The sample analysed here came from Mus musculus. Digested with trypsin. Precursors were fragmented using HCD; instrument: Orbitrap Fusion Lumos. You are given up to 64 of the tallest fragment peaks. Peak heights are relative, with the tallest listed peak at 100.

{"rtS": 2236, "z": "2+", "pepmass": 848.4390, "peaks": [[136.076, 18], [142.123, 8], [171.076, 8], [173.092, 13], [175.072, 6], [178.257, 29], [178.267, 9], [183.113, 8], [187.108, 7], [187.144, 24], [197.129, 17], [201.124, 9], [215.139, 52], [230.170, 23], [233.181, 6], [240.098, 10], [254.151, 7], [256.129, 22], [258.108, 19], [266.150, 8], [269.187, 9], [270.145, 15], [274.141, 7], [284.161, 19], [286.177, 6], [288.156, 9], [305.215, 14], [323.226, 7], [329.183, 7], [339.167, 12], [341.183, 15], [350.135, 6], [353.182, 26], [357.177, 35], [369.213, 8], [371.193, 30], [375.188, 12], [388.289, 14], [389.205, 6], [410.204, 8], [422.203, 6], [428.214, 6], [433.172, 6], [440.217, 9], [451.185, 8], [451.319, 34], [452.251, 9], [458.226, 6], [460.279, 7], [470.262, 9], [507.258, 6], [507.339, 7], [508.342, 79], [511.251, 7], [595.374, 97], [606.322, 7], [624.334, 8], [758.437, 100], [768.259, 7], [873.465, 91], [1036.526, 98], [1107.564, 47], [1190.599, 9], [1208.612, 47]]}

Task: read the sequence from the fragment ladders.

With a charge of 2+, the precursor at m/z 848.4390 amounts to 1694.863 Da as a neutral molecule.

y ions read from the C-terminal end; the starting point is water plus a proton (19.018):
y1 451.319: +432.301 = K(+304.21)
y2 508.342: +57.023 = G
y3 595.374: +87.032 = S
y4 758.437: +163.063 = Y
y5 873.465: +115.028 = D
y6 1036.526: +163.061 = Y
y7 1107.564: +71.038 = A
y8 1208.612: +101.048 = T
Beyond the last y ion, up to the whole peptide (MH+): 487.26 = a gap, left open

b ions: N-terminus first, starting mass one proton (1.007):
b2 215.139: +214.132 = possibly L/I + T
b4 389.205: +174.066 = a mass that would fit S + S

b 389.205 plus y 1208.612 differs from the neutral mass plus two protons by 99.06 = V

Sequence with mass gaps: <gap 214.132><gap 174.066>VTAYDYSGK[+304.2071].

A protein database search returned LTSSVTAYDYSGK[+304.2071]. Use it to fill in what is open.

- LT: calculated 214.132, observed 214.132
- SS: calculated 174.064, observed 174.066
Total: 1694.869 Da calculated, 1694.863 Da from the precursor.

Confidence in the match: 0.99
Peak assignments:
y1	451.319
y2	508.342
y3	595.374
y4	758.437
y5	873.465
y6	1036.526
y7	1107.564
y8	1208.612
b2	215.139
b4	389.205
y8-H2O	1190.599
b2-H2O	197.129
b3-H2O	284.161
b4-H2O	371.193
b5-H2O	470.262
a2	187.144
int(TA)	173.092
int(SS)	175.072
int(VT-H2O)	183.113
int(SV)	187.108
int(VT)	201.124
int(SSV-H2O)	256.129
int(SVT-H2O)	270.145
int(SSV)	274.141
int(SVT)	288.156
int(AYD)	350.135
int(TSSV)	375.188
int(TAYD)	451.185
imm Y	136.076
cleaved tag	305.215